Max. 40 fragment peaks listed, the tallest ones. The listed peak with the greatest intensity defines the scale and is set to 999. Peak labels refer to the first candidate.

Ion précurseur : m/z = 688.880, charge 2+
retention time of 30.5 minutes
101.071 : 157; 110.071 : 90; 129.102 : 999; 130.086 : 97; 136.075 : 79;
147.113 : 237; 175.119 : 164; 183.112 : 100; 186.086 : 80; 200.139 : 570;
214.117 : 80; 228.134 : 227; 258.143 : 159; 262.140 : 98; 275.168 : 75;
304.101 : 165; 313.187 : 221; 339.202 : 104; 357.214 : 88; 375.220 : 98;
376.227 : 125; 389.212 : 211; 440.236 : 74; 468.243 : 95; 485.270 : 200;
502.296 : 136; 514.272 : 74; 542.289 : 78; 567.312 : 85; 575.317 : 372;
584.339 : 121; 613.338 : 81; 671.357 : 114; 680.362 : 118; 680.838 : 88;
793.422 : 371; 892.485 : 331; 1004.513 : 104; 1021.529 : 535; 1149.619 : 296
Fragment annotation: {"y(1)-H2O": 129.102, "a(2)": 200.139, "y(8)": 1021.529, "y(9) 2+": 575.317, "y(6)": 793.422, "y(7)": 892.485, "y(9)": 1149.619, "y(1)": 147.113, "b(2)": 228.134, "y(3)": 389.212, "b(4)": 485.270, "y(2)-NH3": 258.143, "imm. Q": 101.071, "y(4)": 502.296, "b(5)": 584.339, "parent-NH3 2+": 680.362, "y(8)-NH3": 1004.513, "b(3)-NH3": 339.202, "y(1)-NH3": 130.086, "b(4)-NH3": 468.243, "int KEV": 357.214, "b(5)-NH3": 567.312, "y(5)-NH3": 613.338, "imm. Y": 136.075, "y(2)": 275.168}
Top candidate: NLKEVYQLNQK
Confidence in the match: 0.99
Chemical formula: C61H101N17O19
Calculated monoisotopic mass: 1375.7460 Da
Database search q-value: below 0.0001
From protein: Adenylate kinase (adk, A0A1H4N3L5)
Protein positions: 167-177
Neutral mass: 1375.745 Da

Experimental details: Derived from Maribacter sp. MAR_2009_72. Sample conditions: strain: MAR_2009_72 (DSM 29384); material: cells; medium: HaHa_100V with 0.3 g/L casamino acids; treatment: galactose; dose: 2 g/L; time: harvest at OD600 0.25. Digestion of the proteins employed trypsin. The peptide ions were fragmented by HCD; the mass spectrometer was Q Exactive HF.